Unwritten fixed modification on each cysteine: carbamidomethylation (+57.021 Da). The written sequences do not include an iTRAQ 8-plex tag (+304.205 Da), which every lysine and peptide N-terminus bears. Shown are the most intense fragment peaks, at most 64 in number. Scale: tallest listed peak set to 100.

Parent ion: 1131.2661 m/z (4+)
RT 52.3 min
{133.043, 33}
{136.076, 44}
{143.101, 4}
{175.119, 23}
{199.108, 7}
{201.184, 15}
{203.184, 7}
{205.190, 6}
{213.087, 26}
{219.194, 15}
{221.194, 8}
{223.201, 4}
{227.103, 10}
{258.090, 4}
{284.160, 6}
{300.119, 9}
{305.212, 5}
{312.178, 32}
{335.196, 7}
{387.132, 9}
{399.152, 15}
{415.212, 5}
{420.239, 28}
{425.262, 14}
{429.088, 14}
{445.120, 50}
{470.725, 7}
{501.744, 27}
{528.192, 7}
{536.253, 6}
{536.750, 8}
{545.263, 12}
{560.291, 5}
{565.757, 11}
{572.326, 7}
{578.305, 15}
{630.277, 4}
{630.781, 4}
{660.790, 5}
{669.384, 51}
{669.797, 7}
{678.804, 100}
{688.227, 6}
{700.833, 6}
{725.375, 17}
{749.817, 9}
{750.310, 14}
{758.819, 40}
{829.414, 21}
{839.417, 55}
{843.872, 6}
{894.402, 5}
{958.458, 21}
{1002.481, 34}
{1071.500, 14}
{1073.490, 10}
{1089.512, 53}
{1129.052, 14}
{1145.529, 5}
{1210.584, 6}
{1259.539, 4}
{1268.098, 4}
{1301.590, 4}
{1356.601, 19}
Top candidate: DGTFNYSPDVYCTKYDEATGLCPEGDECPFLHR (prob. 99%)
Chemical formula: C183[13C]14H289N49[15N]2O65S3 | Monoisotopic mass: 4521.0449 Da | Mass error: -2.1 ppm | Backbone bonds with an ion: 24 of 32 | Protein: Unk zinc finger (Unk, D3ZV40) | Order not shown by the fragments: G2-T3, P8-D9, V10-K14, E17-A18, G20-L21
Ions assigned: 678.804 y11++, 839.417 b5, 1089.512 b7, 669.384 y5, 136.076 immonium Y, 758.819 y12++, 1002.481 b6, 133.043 immonium C(cam), 312.178 y2, 420.239 b1, 213.087 internal-PD, 175.119 y1, 829.414 y6, 958.458 y7, 1356.601 y11, 725.375 b4, 578.305 b3, 399.152 internal-PEGD, 425.262 y3, 1129.052 b14++, 750.310 y12-NH3++, 1071.500 b7-H2O, 565.757 y9++, 227.103 internal-PE, 1073.490 y8, 300.119 internal-SPD, 387.132 internal-CPE, 749.817 y12-H2O++, 335.196 y5++, 572.326 y4, 470.725 y7-H2O++, 199.108 internal-PE-CO, 528.192 internal-PEGDE, 669.797 y11-H2O++, 688.227 internal-PEGDEC, 1210.584 b15++, 843.872 y14++, 894.402 y15++, 415.212 y6++, 305.212 whole tag, 560.291 b3-H2O, 1301.590 b9, 1268.098 b16++, 630.781 y10++ iso1, 258.090 internal-CP, 630.277 y10++, 1259.539 y10

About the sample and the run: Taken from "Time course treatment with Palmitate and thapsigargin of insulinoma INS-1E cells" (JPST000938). The sample analysed here came from Rattus rattus. Sample conditions: material: INS-1E insulinoma cells; strain: INS-1E. Digestion: trypsin. Mass spectrometer: LTQ Orbitrap Velos. Fragmentation method: HCD.